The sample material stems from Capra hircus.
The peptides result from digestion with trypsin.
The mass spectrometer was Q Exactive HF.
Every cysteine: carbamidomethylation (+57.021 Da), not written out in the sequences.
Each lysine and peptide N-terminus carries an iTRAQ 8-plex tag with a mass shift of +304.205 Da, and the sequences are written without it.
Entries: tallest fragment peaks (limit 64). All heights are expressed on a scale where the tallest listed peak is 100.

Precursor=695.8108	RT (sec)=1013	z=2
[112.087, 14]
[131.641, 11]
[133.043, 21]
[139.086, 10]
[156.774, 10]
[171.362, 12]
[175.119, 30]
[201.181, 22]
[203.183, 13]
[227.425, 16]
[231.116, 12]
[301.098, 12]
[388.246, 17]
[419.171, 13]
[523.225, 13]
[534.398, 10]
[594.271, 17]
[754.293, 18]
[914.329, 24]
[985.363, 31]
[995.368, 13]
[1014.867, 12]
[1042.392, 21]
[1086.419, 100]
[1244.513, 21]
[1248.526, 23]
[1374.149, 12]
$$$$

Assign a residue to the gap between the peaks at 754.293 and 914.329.
Gap of 160.036 observed, consistent with residue mass 160.031 for cysteine (C) with carbamidomethylation.

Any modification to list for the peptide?
None.

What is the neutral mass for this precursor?
In daltons, 1389.607, from (m/z − 1.00728) × 2.

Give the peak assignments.
y1 (175.119) | y4 (523.225) | y5 (594.271) | y6 (754.293) | y7 (914.329) | y8 (985.363) | y3-17 (419.171) | immonium R-17 (112.087) | immonium C(cam) (133.043)

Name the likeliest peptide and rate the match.
TACCASCTR (confidence 0.99)

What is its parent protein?
Thrombospondin type 1 domain containing 4 (THSD4, A0A8C2R960), residues 997 to 1005.

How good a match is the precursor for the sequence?
Referenced to the computed m/z of 695.8126, the error is -2.5 ppm.

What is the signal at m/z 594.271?
The annotation at m/z 594.271 is y5, which stands for the last 5 residues (ASCTR), charge 1+.

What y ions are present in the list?
y1, y4, y5, y6, y7 and y8.